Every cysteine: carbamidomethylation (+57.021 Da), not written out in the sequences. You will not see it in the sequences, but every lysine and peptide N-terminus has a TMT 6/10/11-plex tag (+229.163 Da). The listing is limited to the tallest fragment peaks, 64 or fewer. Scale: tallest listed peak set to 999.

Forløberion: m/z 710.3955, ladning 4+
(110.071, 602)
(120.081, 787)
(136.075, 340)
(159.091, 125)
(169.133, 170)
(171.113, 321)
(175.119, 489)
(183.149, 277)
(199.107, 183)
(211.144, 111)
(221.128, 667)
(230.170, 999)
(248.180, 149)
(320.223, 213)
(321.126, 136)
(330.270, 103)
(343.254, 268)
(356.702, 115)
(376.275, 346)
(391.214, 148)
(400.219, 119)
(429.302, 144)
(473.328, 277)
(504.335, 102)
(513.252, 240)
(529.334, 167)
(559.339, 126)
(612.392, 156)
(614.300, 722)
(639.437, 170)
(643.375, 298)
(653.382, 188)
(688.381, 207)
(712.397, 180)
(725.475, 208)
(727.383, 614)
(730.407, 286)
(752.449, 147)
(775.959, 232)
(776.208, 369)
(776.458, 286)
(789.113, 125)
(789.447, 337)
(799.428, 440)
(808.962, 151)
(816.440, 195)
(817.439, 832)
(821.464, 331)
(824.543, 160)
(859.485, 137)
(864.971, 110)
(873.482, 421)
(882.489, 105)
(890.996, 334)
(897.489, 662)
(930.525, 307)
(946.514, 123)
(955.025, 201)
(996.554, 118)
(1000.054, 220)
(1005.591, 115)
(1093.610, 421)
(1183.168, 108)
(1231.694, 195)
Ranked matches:
  IWNSSLQSNKEPVGILTSNHR - 0.99
Modified residues: only the fixed ones | Theoretical neutral mass: 2837.5554 Da | Precursor mass error: -0.9 ppm | Share of listed intensity explained: 58% | Backbone bonds with an ion: 16 of 20 | Organism: Mus musculus
Peak annotations:
230.17  whole tag
817.44  b5+
614.30  y5+
897.49  y8+
727.38  y6+
110.07  H immonium
175.12  y1+
799.43  b5-H2O+
873.48  b11++
1093.61  y10+
789.45  a5+
891.00  y14++
171.11  internal GI
930.53  b6+
643.38  b3+
730.41  b4+
343.25  b1+
513.25  y4+
1000.05  b14++
688.38  internal SNKE
955.03  y15++
712.40  b4-H2O+
529.33  b2+
808.96  b10++
559.34  internal SNK
159.09  W immonium
946.51  y15-NH3++
996.55  y9+
864.97  b11-NH3++
882.49  y14-NH3++

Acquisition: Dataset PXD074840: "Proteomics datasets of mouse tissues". The sample derives from Mus musculus. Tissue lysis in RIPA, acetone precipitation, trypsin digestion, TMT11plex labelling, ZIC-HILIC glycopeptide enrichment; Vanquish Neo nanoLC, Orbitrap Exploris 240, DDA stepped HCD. Cleaved with trypsin. Fragmentation: HCD; instrument: Orbitrap Exploris 240.